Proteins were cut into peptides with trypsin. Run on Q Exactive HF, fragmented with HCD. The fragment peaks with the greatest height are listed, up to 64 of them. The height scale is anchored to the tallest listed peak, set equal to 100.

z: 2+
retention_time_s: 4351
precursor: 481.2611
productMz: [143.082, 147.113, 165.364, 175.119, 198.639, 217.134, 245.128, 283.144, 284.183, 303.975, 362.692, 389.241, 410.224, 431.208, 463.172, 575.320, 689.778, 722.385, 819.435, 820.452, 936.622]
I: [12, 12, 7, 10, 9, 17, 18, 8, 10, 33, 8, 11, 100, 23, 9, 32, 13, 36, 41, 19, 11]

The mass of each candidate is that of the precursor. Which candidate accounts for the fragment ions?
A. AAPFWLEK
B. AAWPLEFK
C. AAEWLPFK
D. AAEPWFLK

(A)
b and y ion matches: 7 for A, 4 for B, 4 for C and 4 for D.

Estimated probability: 99%
What each peak is: 143.082: b2, 147.113: y1, 217.134: PF-CO internal, 245.128: PF internal, 389.241: y3, 410.224: y6++, 431.208: PFW internal, 575.320: y4, 722.385: y5, 819.435: y6